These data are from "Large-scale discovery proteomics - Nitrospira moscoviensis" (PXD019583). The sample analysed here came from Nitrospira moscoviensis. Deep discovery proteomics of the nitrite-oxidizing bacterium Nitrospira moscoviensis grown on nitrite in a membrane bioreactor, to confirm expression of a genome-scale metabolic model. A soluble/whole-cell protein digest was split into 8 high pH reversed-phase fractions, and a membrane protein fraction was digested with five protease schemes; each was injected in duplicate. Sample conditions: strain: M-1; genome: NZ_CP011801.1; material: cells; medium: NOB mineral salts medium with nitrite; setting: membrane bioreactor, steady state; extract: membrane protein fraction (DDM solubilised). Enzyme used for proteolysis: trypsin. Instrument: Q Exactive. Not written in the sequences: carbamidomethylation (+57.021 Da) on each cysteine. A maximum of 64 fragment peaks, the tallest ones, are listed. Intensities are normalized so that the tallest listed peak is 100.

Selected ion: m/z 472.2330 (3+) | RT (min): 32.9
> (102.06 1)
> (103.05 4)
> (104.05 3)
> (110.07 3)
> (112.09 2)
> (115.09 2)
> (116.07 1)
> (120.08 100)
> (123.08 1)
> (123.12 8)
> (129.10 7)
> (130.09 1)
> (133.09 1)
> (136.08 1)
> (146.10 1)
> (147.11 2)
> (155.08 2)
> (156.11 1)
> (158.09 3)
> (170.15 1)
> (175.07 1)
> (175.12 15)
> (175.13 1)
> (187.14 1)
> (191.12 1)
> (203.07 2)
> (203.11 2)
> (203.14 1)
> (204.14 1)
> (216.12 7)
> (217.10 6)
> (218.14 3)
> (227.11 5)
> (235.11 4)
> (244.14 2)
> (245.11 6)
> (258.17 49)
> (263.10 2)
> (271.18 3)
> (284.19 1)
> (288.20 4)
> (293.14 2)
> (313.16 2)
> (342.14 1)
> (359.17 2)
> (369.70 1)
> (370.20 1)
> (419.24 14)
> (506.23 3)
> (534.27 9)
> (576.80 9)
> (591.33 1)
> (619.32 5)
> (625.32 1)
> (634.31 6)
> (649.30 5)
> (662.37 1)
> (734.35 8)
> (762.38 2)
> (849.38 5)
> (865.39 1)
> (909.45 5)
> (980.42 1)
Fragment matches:
| m/z | ion |
|---|---|
| 104.05 | immonium M |
| 112.09 | immonium R-NH3 |
| 120.08 | immonium F |
| 158.09 | y1-NH3 |
| 175.07 | int(DS-CO) |
| 175.12 | y1 |
| 203.07 | int(DS) |
| 235.11 | a2 |
| 244.14 | int(SR) |
| 263.10 | b2 |
| 271.18 | y2-NH3 |
| 288.20 | y2 |
| 359.17 | int(DSR) |
| 419.24 | y3 |
| 506.23 | b4 |
| 534.27 | y4 |
| 576.80 | y9 2+ |
| 634.31 | y10 2+ |
| 649.30 | y5 |
| 762.38 | y6 |
| 909.45 | y7 |
ID: FDSRFLDDMLR 0.99
Calculated monoisotopic mass: 1413.6711 Da
Matched intensity: 56%
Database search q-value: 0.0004
Precursor neutral mass: 1413.677 Da
Residues the ladder does not order: S3-R4